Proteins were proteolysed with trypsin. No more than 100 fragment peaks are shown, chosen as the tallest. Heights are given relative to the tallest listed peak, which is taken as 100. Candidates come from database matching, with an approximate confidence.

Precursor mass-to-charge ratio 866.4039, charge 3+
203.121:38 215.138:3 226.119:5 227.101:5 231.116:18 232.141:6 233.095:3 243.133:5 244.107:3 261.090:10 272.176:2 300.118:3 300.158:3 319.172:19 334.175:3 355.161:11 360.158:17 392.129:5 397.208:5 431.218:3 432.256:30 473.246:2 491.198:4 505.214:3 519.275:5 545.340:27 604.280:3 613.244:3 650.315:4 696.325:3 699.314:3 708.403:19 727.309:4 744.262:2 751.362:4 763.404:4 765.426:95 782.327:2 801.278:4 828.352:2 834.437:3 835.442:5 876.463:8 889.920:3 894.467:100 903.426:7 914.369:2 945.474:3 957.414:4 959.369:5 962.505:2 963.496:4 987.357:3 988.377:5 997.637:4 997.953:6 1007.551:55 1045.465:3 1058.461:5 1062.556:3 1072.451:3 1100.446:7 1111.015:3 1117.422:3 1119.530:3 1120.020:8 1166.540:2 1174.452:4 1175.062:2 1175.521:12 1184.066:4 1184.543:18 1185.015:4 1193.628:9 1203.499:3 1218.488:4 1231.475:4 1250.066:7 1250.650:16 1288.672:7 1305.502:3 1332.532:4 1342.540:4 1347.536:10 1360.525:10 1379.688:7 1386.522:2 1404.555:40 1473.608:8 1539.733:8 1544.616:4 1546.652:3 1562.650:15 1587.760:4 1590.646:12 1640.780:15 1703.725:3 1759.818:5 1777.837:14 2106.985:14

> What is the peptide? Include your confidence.
1) VMEMLSEHTC(+57.02)EGWLEGYILSGR 99%

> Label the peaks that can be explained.
232.141 y2 | 319.172 y3 | 432.256 y4 | 545.340 y5 | 708.403 y6 | 765.426 y7 | 894.467 y8 | 1007.551 y9 | 1193.628 y10 | 1250.650 y11 | 1379.688 y12 | 1539.733 y13 | 1640.780 y14 | 1777.837 y15 | 2106.985 y18 | 1119.530 y19^2+ | 231.116 b2 | 360.158 b3 | 491.198 b4 | 604.280 b5 | 957.414 b8 | 1058.461 b9 | 1218.488 b10 | 1347.536 b11 | 1404.555 b12 | 1590.646 b13 | 1703.725 b14 | 876.463 y8-18 | 1759.818 y15-18 | 1111.015 y19-17^2+ | 1175.521 y20-17^2+ | 203.121 a2 | 1562.650 a13 | 215.138 int. LE-28 | 233.095 int. ME-28 | 243.133 int. LE | 244.107 int. GW | 261.090 int. ME | 300.158 int. LEG | 334.175 int. GYI | 392.129 int. MEM | 505.214 int. MEML

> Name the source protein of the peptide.
Phosphoketolase (SMACR_06396, A0A8S8ZI62), residues 477 to 498.

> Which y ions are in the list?
y2, y3, y4, y5, y6, y7, y8, y9, y10, y11, y12, y13, y14, y15, y18 and y19.

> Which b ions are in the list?
b2, b3, b4, b5, b8, b9, b10, b11, b12, b13 and b14.